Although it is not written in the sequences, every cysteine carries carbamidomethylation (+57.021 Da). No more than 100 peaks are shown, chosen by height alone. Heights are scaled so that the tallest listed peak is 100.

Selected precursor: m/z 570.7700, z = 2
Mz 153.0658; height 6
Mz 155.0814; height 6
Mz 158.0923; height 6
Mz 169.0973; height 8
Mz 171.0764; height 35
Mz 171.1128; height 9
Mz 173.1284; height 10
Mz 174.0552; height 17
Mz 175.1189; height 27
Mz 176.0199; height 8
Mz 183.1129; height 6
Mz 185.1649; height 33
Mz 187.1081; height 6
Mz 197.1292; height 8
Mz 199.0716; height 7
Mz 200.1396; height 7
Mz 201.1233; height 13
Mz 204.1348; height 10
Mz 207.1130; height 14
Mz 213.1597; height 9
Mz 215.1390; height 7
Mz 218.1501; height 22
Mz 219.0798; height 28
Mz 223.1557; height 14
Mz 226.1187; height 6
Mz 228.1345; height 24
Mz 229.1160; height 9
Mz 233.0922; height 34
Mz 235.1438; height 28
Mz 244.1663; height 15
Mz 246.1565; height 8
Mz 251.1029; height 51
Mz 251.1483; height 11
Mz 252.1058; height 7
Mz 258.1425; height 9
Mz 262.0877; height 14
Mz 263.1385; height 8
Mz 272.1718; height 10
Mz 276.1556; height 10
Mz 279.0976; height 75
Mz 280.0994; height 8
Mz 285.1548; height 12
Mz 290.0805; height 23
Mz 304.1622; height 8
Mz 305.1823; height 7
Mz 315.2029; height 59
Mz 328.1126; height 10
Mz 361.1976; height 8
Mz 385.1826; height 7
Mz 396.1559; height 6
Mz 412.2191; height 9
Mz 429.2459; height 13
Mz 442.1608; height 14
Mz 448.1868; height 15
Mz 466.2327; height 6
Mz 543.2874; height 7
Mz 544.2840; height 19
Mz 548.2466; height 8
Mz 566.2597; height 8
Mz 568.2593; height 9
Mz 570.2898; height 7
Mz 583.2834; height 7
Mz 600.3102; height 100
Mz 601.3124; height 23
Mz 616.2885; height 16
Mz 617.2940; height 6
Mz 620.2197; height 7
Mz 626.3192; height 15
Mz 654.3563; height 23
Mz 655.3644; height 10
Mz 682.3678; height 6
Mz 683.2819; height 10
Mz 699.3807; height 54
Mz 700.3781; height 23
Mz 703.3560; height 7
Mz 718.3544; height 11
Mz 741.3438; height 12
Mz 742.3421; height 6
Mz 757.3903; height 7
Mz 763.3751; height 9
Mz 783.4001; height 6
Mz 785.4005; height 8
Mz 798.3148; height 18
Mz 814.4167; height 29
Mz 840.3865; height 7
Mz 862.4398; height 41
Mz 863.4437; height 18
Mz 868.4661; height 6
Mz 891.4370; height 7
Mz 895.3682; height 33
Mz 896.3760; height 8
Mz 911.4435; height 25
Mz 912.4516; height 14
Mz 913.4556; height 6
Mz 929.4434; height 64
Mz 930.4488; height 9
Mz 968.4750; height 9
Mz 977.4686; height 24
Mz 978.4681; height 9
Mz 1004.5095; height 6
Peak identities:
mz,ion
200.1396,y2-H2O
201.1233,y2-NH3
218.1501,y2
251.1029,a2
252.1058,a2 13C
279.0976,b2
280.0994,b2 13C
315.2029,y3
385.1826,internal-VGNN
412.2191,y4-NH3
429.2459,y4
442.1608,b3
543.2874,y5
583.2834,y6-NH3
600.3102,y6
601.3124,y6 13C
699.3807,y7
700.3781,y7 13C
862.4398,y8
863.4437,y8 13C
977.4686,y9
978.4681,y9 13C
Candidate: YDYVGNNPAK 99%
Calculated mass: 1139.5247 Da
Explained intensity: 37%
Bond coverage: 8 of 9
Measured neutral mass: 1139.525 Da
Specificity: one end was not made by the enzyme
Order not shown by the fragments: A9-K10

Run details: Enzyme: trypsin. Note that the instrument was Q Exactive.